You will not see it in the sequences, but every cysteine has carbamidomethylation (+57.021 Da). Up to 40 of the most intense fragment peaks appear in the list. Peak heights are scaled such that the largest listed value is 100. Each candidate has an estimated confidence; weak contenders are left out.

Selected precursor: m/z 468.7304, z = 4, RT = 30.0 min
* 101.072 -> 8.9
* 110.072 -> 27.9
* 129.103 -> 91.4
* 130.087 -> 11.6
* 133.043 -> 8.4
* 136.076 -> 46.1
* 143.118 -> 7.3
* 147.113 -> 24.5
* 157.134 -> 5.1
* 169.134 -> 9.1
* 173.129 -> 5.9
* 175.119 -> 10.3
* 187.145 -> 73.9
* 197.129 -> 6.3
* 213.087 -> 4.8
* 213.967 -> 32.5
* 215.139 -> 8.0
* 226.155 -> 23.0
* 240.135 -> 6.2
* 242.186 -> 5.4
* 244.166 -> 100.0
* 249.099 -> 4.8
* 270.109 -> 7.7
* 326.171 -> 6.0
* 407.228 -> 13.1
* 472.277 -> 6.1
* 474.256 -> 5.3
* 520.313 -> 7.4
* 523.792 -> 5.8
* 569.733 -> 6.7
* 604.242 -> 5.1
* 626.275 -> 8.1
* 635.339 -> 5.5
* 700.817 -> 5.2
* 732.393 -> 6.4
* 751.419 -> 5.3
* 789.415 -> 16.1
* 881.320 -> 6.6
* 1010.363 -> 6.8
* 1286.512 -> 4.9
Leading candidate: TLKEACDQHGPDLYPK
Match confidence: 0.99
Modified residues: only the fixed ones; Elemental formula: C81H126N22O27S; Calculated mass: 1870.8883 Da; Precursor mass error: +2.2 ppm; Share of listed intensity explained: 79%; Bonds covered: 9 of 15; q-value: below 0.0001; Precursor neutral mass: 1870.892 Da; Order not shown by the fragments: T1-L2, K3-E4, A5-H9
Identified fragments: {"y1": 147.113, "y2": 244.166, "y3": 407.228, "y4": 520.313, "y5": 635.339, "y6": 732.393, "y7": 789.415, "y12²⁺": 700.817, "b2": 215.139, "b4": 472.277, "y1-H2O": 129.103, "y1-NH3": 130.087, "y2-H2O": 226.155, "b2-H2O": 197.129, "a2": 187.145, "int(PD)": 213.087, "int(LK)": 242.186, "int(GPD)": 270.109, "int(PDL)": 326.171, "Q immonium": 101.072, "H immonium": 110.072, "C(cam) immonium": 133.043, "Y immonium": 136.076}

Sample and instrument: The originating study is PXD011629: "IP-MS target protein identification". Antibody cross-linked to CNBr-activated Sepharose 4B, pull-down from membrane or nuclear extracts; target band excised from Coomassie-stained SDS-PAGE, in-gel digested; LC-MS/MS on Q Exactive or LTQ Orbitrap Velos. The sample: material: SDS-PAGE gel band of immunoprecipitate; treatment: immunoprecipitation with monoclonal antibody; extract: antibody pull-down, in-gel digest. The sample was digested using trypsin. Fragmented using HCD.